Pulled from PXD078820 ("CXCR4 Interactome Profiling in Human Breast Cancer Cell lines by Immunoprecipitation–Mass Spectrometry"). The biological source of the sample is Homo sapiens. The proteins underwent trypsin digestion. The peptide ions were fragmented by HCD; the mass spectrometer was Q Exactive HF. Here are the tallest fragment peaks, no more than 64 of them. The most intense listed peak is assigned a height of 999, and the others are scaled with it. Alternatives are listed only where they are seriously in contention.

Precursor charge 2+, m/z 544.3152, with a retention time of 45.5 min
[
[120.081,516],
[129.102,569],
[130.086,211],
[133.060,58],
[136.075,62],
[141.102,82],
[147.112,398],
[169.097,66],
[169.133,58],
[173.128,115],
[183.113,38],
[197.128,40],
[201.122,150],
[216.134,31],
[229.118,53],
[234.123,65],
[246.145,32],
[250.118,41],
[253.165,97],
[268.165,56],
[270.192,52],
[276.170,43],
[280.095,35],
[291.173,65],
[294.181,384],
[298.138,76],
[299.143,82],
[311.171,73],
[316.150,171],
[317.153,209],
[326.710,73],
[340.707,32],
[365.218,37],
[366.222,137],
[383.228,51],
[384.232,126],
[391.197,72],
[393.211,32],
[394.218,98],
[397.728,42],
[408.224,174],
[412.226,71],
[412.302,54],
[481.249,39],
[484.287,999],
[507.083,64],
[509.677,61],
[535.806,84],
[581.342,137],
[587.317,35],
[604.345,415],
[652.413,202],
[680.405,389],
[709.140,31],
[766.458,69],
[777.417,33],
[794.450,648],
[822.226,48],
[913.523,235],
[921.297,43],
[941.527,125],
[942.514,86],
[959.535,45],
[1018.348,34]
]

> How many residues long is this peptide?
9 residues in total.

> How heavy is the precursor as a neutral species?
The expression (m/z − 1.00728) × 2 evaluates to 1086.616 Da.

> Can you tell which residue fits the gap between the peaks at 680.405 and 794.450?
The gap comes to 114.045. The residue that fits is asparagine (N), residue mass 114.043.

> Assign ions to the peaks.
120.081 [imm. F], 129.102 [y1-H2O], 130.086 [y1-NH3], 147.112 [y1], 169.133 [PV-CO internal], 197.128 [PV internal], 253.165 [b2-NH3], 270.192 [b2], 276.170 [y2-H2O], 291.173 [b5^2+], 294.181 [y2], 311.171 [PVN internal], 340.707 [b6^2+], 391.197 [y3-NH3], 397.728 [b7^2+], 408.224 [y3], 484.287 [b4], 535.806 [p-NH3^2+], 581.342 [b5], 587.317 [y5-NH3], 604.345 [y5], 652.413 [a6], 680.405 [b6], 766.458 [a7], 777.417 [b7-NH3], 794.450 [b7], 913.523 [a8], 941.527 [b8]

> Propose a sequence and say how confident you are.
LRVDPVNFK
Match probability: 99%
Competing matches: none

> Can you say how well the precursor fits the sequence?
Error in ppm: -2.5 (calculated m/z 544.3166).